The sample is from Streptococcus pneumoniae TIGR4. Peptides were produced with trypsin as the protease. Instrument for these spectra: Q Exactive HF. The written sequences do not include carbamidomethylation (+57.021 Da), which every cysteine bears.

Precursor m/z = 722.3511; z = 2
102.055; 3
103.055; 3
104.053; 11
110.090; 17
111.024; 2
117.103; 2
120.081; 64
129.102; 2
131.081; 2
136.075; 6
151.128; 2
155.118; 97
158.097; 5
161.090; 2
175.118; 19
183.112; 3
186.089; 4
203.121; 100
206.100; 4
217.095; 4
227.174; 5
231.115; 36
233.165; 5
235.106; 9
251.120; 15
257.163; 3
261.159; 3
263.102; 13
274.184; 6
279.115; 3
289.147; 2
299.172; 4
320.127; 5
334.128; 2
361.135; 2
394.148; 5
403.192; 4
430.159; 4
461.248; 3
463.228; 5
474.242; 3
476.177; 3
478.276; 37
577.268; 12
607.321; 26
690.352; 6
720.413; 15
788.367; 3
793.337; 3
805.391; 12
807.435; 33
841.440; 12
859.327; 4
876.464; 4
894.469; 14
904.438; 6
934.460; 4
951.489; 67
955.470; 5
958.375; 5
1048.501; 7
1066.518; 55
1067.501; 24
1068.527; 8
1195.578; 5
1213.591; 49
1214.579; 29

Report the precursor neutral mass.
It is 1442.688 Da, since (m/z − 1.00728) × 2 gives that value.

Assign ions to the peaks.
a2 (203.121), y9 (951.489), imm F (120.081), y10 (1066.518), y11 (1213.591), y4 (478.276), b2 (231.115), y7 (807.435), y5 (607.321), y1 (175.118), internal MF-CO (251.120), y6 (720.413), y8 (894.469), internal FD (263.102), imm M (104.053), internal FD-CO (235.106), y10-H2O (1048.501), y2 (274.184), y11-H2O (1195.578), y9-NH3 (934.460), y8-H2O (876.464), y2-NH3 (257.163), internal MF (279.115), y4-NH3 (461.248), imm E (102.055)

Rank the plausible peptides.
VMFDGSSIEGFVR, almost certain, 99%